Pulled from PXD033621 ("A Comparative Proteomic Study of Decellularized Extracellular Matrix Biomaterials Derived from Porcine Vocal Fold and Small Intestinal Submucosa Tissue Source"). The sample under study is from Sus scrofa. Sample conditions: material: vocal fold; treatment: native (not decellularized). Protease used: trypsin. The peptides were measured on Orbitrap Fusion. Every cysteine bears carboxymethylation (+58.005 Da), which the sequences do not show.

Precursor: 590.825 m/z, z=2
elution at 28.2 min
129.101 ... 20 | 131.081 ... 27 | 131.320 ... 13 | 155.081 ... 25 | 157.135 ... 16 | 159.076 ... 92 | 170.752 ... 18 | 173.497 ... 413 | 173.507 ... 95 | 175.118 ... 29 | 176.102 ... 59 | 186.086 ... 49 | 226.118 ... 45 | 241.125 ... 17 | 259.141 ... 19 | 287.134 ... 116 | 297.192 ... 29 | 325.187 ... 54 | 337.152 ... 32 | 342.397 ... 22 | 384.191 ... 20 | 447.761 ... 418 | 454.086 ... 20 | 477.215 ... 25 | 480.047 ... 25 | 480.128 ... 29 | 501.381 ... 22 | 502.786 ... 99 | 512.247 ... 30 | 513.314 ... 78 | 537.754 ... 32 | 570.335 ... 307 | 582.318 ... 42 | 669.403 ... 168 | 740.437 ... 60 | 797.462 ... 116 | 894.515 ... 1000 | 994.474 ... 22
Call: TGQPGAVGPAGIR (0.99)
PTMs: none | Molecular formula: C50H85N17O16 | Calculated mass: 1179.6360 Da | Matched intensity: 73% | Backbone bonds with an ion: 8 of 12 | From protein: Collagen type I alpha 2 chain (COL1A2, A0A8W4FM91) | Protein's organism: Sus scrofa | Residues whose order the peaks leave open: T1-G2, P9-I12
Annotation: y1 = 175.12, y5 = 513.31, y6 = 570.34, y7 = 669.40, y8 = 740.44, y9 = 797.46, y10 = 894.52, y10^2+ = 447.76, b2 = 159.08, b3 = 287.13, b4 = 384.19, b6 = 512.25, a2 = 131.08, a3 = 259.14, precursor-17^2+ = 582.32, int PG = 155.08, int GQ = 186.09, int QP = 226.12, int PGAV = 325.19